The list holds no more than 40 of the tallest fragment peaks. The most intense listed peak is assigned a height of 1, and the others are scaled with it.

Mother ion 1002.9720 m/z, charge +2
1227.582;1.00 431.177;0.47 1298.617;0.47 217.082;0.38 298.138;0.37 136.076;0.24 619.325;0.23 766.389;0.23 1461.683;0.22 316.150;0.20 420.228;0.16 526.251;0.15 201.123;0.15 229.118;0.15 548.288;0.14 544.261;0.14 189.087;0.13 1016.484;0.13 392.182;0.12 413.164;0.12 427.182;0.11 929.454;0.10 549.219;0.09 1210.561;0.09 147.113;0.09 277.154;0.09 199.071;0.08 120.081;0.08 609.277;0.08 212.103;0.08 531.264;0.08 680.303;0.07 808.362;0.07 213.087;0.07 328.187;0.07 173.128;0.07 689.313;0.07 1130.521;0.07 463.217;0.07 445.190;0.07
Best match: DTVDLYAPNSYFAQC(cam)IK (almost certain)
Theoretical neutral mass: 2003.9299 Da
Error: -0.2 ppm
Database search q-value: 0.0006
Precursor neutral mass: 2003.929 Da
What each peak is:
1227.582;1.00[y10+] 431.177;0.47[b4+] 1298.617;0.47[y11+] 217.082;0.38[b2+] 298.138;0.37[b3-H2O+] 136.076;0.24[imm. Y] 619.325;0.23[y5+] 766.389;0.23[y6+] 1461.683;0.22[y12+] 316.150;0.20[b3+] 420.228;0.16[y3+] 526.251;0.15[b5-H2O+] 201.123;0.15[internal-TV] 229.118;0.15[internal-DL] 548.288;0.14[y4+] 544.261;0.14[b5+] 189.087;0.13[a2+] 1016.484;0.13[y8+] 392.182;0.12[internal-DLY] 413.164;0.12[b4-H2O+] 427.182;0.11[none] 929.454;0.10[y7+] 549.219;0.09[none] 1210.561;0.09[y10-NH3+] 147.113;0.09[y1+] 277.154;0.09[internal-LY] 199.071;0.08[b2-H2O+] 120.081;0.08[imm. F] 609.277;0.08[none] 212.103;0.08[internal-PN] 531.264;0.08[y4-NH3+] 680.303;0.07[internal-PNSYFA] 808.362;0.07[none] 213.087;0.07[none] 328.187;0.07[internal-VDL] 173.128;0.07[internal-TV-CO] 689.313;0.07[b6-H2O+] 1130.521;0.07[y9+] 463.217;0.07[internal-DLYA] 445.190;0.07[none]

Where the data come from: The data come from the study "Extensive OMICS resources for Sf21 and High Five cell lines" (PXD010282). Organisms in this study: Spodoptera frugiperda and Trichoplusia ni. Sample conditions: strain: Sf21; material: cells; extract: tryptic peptides, high pH reversed-phase prefractionated; method: MaxQuant Andromeda peak list, HCD FTMS. enzyme=trypsin. Note that fragments of known charge are reported as if singly charged.